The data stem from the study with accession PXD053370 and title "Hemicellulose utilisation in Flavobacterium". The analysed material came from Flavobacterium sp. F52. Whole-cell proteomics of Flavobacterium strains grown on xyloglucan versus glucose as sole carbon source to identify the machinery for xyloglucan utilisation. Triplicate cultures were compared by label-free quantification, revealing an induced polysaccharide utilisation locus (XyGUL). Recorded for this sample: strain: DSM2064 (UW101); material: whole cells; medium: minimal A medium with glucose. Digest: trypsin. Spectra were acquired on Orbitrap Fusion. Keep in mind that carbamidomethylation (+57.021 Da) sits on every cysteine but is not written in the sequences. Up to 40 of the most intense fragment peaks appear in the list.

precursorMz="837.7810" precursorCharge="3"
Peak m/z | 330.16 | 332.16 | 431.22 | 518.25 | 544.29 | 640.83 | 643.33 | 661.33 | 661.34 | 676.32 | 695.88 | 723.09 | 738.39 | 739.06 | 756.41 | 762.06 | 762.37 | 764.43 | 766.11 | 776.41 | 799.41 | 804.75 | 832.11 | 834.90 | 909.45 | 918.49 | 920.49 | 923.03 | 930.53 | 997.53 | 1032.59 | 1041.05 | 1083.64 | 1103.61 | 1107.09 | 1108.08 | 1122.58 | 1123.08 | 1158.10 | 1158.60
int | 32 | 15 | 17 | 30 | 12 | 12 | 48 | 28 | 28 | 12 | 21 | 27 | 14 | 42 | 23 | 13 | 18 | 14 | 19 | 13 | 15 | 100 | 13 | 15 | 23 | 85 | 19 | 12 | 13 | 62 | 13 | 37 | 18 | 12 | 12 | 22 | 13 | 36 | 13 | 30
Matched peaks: y(18)^2 (997.53), y(19)^2 (1041.05), y(20)^2 (1122.58), y(21)^2 (1158.10), y(22)^3 (804.75), b(4) (431.22), b(5) (518.25), b(13)^2 (661.33), b(15)^2 (762.37), prec-NH3^3 (832.11), internal-PAY (332.16), y(21)^2 M+1 (1158.60)
Candidates:
1) VPAYSPQAVAEHAMAMILTLNRK	very likely
Molecular formula: C111H183N31O31S2
Bonds covered: 7 of 22
Order taken from the database: P6-A13, M14-A15, M16-K23
Looks chimeric with: SEILEAIPFIGELDK/2 at m/z 837.45, with b(3) (330.16), b(6) (643.33), b(7) (756.41), y(8) (918.49)